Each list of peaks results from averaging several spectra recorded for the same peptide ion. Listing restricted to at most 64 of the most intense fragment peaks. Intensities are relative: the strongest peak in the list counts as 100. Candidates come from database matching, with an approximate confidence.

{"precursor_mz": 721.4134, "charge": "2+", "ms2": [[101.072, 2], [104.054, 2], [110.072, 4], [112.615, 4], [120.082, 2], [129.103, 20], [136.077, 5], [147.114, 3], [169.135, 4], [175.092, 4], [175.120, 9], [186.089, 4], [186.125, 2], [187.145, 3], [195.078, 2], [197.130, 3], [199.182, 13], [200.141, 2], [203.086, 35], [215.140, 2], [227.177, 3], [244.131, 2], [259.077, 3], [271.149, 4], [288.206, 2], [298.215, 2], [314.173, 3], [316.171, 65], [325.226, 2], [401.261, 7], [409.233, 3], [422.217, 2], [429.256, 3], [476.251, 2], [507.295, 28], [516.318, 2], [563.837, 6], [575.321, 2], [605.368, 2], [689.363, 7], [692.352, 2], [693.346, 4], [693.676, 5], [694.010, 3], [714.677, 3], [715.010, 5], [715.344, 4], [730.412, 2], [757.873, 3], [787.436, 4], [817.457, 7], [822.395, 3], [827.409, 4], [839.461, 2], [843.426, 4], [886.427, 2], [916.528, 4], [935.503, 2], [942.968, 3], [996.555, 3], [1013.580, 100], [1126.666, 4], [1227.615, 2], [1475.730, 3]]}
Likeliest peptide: MALIPVKNVATER
How sure: very high
Other possibilities: none
PTMs: none
Molecular formula: C63H112N18O18S
Bond coverage: 9 of 12
From protein: Lipoyl synthase (lipA, P60716)
Protein positions: 19-31
Organism: Escherichia coli
Order not shown by the fragments: M1-A2, A10-E12
Matched peaks: 104.05 imm(M); 169.14 internal-PV-28; 175.09 a2; 175.12 y1; 197.13 internal-PV; 199.18 internal-LI-28; 203.09 b2; 227.18 internal-LI; 298.22 internal-ALI; 316.17 b3; 325.23 internal-PVK; 401.26 a4; 409.23 y7^2; 429.26 b4; 476.25 y4; 507.30 y9^2; 563.84 y10^2; 575.32 y5; 689.36 y6; 817.46 y7; 916.53 y8; 996.56 y9-17; 1013.58 y9; 1126.67 y10

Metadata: Source organism: Escherichia coli. These are HCD spectra.